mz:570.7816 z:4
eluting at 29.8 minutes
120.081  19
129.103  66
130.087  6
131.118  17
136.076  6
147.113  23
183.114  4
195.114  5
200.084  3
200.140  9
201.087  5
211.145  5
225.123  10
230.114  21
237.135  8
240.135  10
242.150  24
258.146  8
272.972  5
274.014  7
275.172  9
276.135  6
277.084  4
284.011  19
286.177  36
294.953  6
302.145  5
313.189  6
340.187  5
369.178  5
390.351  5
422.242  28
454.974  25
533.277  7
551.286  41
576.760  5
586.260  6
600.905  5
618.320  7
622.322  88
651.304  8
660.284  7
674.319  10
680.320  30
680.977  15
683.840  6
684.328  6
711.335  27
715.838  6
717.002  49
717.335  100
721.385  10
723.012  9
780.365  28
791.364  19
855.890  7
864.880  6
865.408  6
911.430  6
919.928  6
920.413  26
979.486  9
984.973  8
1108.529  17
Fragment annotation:
* 147.113 = y1 +K
* 275.172 = y2 +Q
* 422.242 = y3 +F
* 551.286 = y4 +E
* 622.322 = y5 +A
* 721.385 = y6 +V
* 979.486 = y8 +EQ[+0.9840]
* 1108.529 = y9 +E
* 791.364 = y13²⁺
* 855.890 = y14²⁺ +E
* 920.413 = y15²⁺ +E
* 680.320 = y17³⁺ +AK
* 723.012 = y18³⁺ +Q
* 242.150 = b2 +IQ
* 313.189 = b3 +A
* 651.304 = b11²⁺
* 715.838 = b12²⁺ +E
* 780.365 = b13²⁺ +Q[+0.9840]
* 865.408 = b15²⁺ +VA
* 129.103 = y1-H2O
* 130.087 = y1-NH3
* 258.146 = y2-NH3
* 533.277 = y4-H2O
* 674.319 = y11-H2O²⁺
* 225.123 = b2-NH3
* 200.140 = int. AK
* 201.087 = int. AE
* 276.135 = int. FQ
* 120.081 = immonium F
Best candidate: IQAKEESEEKEEQ[+0.9840]VAEFQK - 99%
Modified residues: deamidation on Q13
Theoretical neutral mass: 2279.0805 Da
Precursor mass error: +7.4 ppm
Share of listed intensity explained: 54%
Backbone bonds with an ion: 15 of 18
Source protein: Tryptophan 2,3-dioxygenase (TDO2, P48775)
Organism: Homo sapiens
Residues the ladder does not order: S7-K10

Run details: The sample was obtained from Homo sapiens. Proteins were proteolysed with trypsin. Fragmentation method: HCD.